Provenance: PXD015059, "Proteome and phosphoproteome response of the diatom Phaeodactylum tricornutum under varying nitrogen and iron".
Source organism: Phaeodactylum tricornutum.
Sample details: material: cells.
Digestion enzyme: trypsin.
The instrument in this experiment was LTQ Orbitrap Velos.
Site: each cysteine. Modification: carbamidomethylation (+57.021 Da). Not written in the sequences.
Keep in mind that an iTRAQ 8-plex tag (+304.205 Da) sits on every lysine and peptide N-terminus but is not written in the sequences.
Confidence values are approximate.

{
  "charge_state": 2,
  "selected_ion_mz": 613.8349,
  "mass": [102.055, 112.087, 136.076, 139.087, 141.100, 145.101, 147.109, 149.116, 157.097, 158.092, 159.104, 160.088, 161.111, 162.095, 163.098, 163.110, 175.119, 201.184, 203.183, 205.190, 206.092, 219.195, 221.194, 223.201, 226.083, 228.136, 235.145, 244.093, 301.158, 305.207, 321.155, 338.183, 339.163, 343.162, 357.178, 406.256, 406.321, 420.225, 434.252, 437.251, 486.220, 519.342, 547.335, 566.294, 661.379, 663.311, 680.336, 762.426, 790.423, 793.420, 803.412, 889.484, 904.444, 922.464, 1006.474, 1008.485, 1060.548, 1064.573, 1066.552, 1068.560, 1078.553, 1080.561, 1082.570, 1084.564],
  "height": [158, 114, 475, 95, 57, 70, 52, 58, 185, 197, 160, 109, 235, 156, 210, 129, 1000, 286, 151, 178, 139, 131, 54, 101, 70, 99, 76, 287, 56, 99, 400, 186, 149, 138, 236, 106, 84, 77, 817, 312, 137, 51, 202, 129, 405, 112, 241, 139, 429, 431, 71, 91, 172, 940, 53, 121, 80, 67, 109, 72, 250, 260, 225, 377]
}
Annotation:
mz,ion
175.119,y1 +R
338.183,y2 +Y
437.251,y3 +V
566.294,y4 +E
680.336,y5 +N
793.420,y6 +I
434.252,b1 +E
547.335,b2 +I
661.379,b3 +N
790.423,b4 +E
889.484,b5 +V
158.092,y1-NH3
321.155,y2-NH3
420.225,y3-NH3
663.311,y5-NH3
406.256,a1
519.342,a2
762.426,a4
226.083,int NE-H2O
228.136,int IN
244.093,int NE
343.162,int NEV
357.178,int INE
102.055,immonium E
112.087,immonium R-NH3
136.076,immonium Y
Suggested sequence: EINEVYR
Estimated probability: 0.95
Modifications: only the fixed ones | Precursor error: -4.7 ppm | Intensity explained: 54% | Bonds covered: 6 of 6 | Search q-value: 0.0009 | From protein: magnesium chelatase (CHLH, B5Y3F4) | Protein positions: 815-821 | Protein's organism: Phaeodactylum tricornutum | Neutral mass: 1225.655 Da | Stretches of unproven order: none